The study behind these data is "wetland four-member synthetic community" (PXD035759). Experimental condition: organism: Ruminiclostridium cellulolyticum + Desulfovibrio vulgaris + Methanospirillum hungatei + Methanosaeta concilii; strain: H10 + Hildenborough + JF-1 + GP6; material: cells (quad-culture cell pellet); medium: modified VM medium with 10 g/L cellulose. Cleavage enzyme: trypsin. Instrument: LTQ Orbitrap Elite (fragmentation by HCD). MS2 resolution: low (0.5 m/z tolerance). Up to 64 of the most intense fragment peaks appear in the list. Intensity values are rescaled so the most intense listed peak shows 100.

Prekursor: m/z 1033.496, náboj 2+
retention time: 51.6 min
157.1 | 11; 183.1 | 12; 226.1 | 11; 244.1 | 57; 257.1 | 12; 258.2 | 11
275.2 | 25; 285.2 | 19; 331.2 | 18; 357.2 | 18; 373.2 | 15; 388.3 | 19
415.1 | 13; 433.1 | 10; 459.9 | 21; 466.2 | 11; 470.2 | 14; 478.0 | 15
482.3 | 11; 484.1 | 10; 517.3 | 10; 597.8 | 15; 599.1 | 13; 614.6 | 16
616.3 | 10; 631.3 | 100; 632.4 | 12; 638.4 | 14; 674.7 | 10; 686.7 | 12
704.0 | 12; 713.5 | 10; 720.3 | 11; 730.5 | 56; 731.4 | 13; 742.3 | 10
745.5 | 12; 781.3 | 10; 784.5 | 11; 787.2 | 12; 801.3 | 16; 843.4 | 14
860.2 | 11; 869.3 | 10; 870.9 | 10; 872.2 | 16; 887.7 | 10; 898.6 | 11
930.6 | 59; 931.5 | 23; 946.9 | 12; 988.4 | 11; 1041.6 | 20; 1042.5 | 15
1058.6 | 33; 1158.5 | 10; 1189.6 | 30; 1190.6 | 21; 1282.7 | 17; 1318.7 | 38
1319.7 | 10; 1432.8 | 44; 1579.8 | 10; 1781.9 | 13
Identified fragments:
275.2,y_2
388.3,y_3
517.3,y_4
631.3,y_5
730.5,y_6
843.4,y_7
930.6,y_8
1058.6,y_9
1189.6,y_10
1318.7,y_11
1432.8,y_12
1579.8,y_13
1781.9,y_15
157.1,b_2
285.2,b_3
1041.6,y_9-NH3
470.2,b_5-NH3
616.3,b_6-H2O
720.3,a_7
257.1,a_3 or y_2-H2O
632.4,y_5+i
931.5,y_8+i
1042.5,y_9-NH3+i
1190.6,y_10+i
1319.7,y_11+i
Proposed peptides:
#1 GVQDSFNEMQSLVNELQK - 99%
Mods: none | Calculated monoisotopic mass: 2064.9786 Da | Explained intensity: 54% | Bond coverage: 14 of 17 | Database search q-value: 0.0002 | Protein match: Methyl-accepting chemotaxis sensory transducer (Ccel_2874, B8I868) | Neutral mass: 2064.977 Da